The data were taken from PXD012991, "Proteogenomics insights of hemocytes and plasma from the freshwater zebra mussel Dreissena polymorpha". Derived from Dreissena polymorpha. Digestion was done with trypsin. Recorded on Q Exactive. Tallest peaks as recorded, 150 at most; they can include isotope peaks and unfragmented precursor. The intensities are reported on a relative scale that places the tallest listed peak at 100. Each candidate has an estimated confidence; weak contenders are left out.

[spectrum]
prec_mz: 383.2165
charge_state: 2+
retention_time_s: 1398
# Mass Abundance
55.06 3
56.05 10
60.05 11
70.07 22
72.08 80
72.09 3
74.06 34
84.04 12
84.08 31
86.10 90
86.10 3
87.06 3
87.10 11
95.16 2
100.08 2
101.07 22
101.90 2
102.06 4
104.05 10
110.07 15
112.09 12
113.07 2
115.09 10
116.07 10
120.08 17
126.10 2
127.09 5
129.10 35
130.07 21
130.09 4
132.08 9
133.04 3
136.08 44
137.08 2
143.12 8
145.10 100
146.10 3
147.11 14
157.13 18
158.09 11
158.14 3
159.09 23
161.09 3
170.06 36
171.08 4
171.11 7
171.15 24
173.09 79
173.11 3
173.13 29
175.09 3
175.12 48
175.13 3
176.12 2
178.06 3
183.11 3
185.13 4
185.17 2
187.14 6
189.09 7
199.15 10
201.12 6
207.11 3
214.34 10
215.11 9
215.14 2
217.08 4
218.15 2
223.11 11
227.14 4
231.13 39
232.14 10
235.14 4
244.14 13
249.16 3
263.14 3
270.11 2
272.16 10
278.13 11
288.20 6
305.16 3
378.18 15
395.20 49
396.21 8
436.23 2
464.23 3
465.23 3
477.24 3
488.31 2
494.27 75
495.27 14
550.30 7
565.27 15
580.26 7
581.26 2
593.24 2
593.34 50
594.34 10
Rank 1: TAVVYGR, 0.99
Mods: none; Molecular formula: C34H56N10O10; Monoisotopic mass: 764.4181 Da; Error: +0.5 ppm; Matched intensity: 50%; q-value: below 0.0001; Protein match: Transglutaminase-like domain-containing protein (DPMN_165243, A0A9D4EVQ6); Observed mass: 764.418 Da
Annotated peaks: 175.12 [y1]; 232.14 [y2]; 395.20 [y3]; 494.27 [y4]; 593.34 [y5]; 173.09 [b2]; 272.16 [b3]; 158.09 [y1-NH3]; 215.11 [y2-NH3]; 378.18 [y3-NH3]; 477.24 [y4-NH3]; 74.06 [a1]; 145.10 [a2]; 143.12 [AV-CO internal]; 171.11 [AV internal]; 171.15 [VV-CO internal]; 199.15 [VV internal]; 235.14 [VY-CO internal]; 263.14 [VY internal]; 72.08 [Imm-V]; 112.09 [Imm-R-NH3]; 136.08 [Imm-Y]; 137.08 [Imm-Y M+1]; 146.10 [a2 M+1]; 176.12 [y1 M+1]; 396.21 [y3 M+1]; 594.34 [y5 M+1]